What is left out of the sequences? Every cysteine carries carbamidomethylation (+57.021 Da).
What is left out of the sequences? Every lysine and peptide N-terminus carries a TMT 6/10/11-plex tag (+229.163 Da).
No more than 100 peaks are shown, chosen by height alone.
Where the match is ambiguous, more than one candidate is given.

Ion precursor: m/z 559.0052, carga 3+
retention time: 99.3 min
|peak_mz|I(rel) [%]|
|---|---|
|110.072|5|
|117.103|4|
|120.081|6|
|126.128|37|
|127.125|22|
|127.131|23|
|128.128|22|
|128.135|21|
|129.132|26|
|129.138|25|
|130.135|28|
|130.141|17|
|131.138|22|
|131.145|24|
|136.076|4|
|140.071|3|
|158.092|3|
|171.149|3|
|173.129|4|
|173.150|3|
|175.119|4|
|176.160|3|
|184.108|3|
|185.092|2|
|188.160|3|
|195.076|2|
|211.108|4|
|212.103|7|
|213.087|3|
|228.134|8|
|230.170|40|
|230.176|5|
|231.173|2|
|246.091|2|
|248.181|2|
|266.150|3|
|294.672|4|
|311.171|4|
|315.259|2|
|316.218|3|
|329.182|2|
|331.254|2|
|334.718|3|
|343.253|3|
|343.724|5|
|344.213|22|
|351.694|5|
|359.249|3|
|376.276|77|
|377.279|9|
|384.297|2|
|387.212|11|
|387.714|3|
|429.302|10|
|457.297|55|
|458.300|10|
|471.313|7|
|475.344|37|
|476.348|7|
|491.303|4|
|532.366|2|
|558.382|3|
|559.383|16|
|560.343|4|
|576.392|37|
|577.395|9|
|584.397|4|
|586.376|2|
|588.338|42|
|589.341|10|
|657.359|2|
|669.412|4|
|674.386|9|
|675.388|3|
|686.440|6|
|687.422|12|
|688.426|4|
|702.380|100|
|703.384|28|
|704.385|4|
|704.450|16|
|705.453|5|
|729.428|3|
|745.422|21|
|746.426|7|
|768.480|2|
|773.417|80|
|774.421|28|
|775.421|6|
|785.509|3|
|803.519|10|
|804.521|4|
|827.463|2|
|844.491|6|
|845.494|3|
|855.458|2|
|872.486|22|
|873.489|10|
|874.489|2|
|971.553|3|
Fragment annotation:
376.276 → y1
475.344 → y2
576.392 → y3
704.450 → y4
803.519 → y5
344.213 → b1
457.297 → b2
588.338 → b3
702.380 → b4
773.417 → b5
872.486 → b6
971.553 → b7
359.249 → y1-NH3
558.382 → y3-H2O
686.440 → y4-H2O
687.422 → y4-NH3
343.724 → y4-H2O++
785.509 → y5-H2O
855.458 → b6-NH3
316.218 → a1
429.302 → a2
674.386 → a4
745.422 → a5
844.491 → a6
228.134 → int. VQ
246.091 → int. MN
311.171 → int. VQT-H2O
329.182 → int. VQT
230.170 → whole tag
126.128 → reporter
127.125 → reporter
127.131 → reporter
128.128 → reporter
128.135 → reporter
129.132 → reporter
129.138 → reporter
130.135 → reporter
130.141 → reporter
131.138 → reporter
131.145 → reporter
231.173 → whole tag isotope
377.279 → y1 isotope
458.300 → b2 isotope
476.348 → y2 isotope
577.395 → y3 isotope
589.341 → b3 isotope
675.388 → a4 isotope
688.426 → y4-NH3 isotope
703.384 → b4 isotope
704.385 → b4 2nd isotope
705.453 → y4 isotope
746.426 → a5 isotope
774.421 → b5 isotope
775.421 → b5 2nd isotope
804.521 → y5 isotope
845.494 → a6 isotope
873.489 → b6 isotope
874.489 → b6 2nd isotope
What it could be:
- NLMNAVVQTVK: 0.99
Molecular formula: C68[13C]8H133N17[15N]2O20S; Bonds covered: 10 of 10; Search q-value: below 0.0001; Measured neutral mass: 1673.994 Da; Residues whose order the peaks leave open: none

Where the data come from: Sample species: Homo sapiens. Experimental condition: run type: fraction series; material: cells; fraction: 7. The peptides come from proteins digested with trypsin. Instrument: Q Exactive HF; fragmentation: HCD.